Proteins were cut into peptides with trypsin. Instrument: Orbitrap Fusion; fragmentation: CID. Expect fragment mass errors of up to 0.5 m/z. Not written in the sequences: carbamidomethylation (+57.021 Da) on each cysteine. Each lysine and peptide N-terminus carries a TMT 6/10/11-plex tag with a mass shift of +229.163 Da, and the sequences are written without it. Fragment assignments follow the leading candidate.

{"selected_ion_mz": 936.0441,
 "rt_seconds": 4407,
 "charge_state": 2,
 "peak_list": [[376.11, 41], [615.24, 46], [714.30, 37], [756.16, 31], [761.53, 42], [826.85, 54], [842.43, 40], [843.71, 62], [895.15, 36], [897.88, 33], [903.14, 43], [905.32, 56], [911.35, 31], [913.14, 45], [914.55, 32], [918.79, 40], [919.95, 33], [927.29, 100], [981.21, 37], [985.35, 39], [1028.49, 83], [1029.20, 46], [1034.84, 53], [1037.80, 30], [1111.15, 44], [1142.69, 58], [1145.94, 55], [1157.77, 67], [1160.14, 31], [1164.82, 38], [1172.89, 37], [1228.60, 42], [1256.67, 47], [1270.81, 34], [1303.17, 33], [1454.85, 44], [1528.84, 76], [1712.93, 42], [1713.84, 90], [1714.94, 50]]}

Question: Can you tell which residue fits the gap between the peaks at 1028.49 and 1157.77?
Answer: A residue mass of 129.04, that of glutamate (E), matches the observed gap of 129.28.

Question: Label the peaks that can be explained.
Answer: {"615.24": "b(4)", "714.30": "b(5)", "842.43": "y(7)", "843.71": "b(6)", "927.29": "precursor-H2O^2", "1028.49": "y(9)", "1142.69": "b(9)", "1157.77": "y(10)", "1256.67": "y(11)", "1270.81": "b(10)", "1454.85": "b(12)", "1528.84": "y(14)"}

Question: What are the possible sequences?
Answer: LGTNVESVLQAIIER
Confidence: 0.99

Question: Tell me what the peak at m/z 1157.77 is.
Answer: m/z 1157.77 is due to y(10), that is, the last 10 residues (ESVLQAIIER), charge 1+.